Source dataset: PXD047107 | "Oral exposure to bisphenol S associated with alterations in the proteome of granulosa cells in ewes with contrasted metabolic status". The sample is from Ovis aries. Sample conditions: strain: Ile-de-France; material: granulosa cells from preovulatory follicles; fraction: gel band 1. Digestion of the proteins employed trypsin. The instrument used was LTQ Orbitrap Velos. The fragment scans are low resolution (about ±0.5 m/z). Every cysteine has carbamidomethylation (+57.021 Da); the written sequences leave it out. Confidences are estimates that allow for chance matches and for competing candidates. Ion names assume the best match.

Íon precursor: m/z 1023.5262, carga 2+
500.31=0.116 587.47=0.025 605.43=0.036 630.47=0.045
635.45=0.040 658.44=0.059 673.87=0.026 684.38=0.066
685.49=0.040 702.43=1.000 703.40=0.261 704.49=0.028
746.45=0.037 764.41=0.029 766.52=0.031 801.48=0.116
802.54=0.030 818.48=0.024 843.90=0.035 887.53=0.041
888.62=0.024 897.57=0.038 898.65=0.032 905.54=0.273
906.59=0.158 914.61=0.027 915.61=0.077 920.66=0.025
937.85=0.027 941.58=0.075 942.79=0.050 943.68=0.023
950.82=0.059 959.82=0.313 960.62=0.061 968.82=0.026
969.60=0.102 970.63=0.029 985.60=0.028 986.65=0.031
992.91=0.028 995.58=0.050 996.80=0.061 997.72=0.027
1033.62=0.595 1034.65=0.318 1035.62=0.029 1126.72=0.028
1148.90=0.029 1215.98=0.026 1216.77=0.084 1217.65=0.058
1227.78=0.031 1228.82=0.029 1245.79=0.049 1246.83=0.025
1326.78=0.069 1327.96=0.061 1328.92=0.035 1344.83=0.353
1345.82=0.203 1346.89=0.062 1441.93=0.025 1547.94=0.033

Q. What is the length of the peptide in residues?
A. Its length is 19 residues.

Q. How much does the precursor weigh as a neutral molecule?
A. 2045.038 Da, where the mass equals 2 times (m/z − 1.00728).

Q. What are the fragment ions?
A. 500.31 b4, 587.47 b5, 635.45 y7, 684.38 b6-H2O, 702.43 b6, 703.40 b6 iso1, 746.45 y8-H2O, 764.41 y8, 801.48 b7, 802.54 b7 iso1, 920.66 y9, 985.60 a9, 995.58 b9-H2O, 1033.62 y10, 1034.65 y10 iso1, 1126.72 b10, 1227.78 y12-H2O, 1228.82 y12-H2O iso1, 1245.79 y12, 1246.83 y12 iso1, 1326.78 y13-H2O, 1327.96 y13-H2O iso1, 1344.83 y13, 1345.82 y13 iso1

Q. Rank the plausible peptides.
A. TRLESDVPDLREIGSSGSK (almost certain)

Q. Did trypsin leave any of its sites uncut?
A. 2 altogether: after R2 and R11.

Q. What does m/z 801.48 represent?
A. The peak at m/z 801.48 is the ion b7, which here means the first 7 residues (TRLESDV), charge 1+.

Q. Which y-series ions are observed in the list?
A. y7, y8, y9, y10, y12 and y13.

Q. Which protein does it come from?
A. Fibrinogen alpha chain (JEQ12_007053, A0A835ZZ97), residues 565 to 583; it is shared, with other genes numbering 1.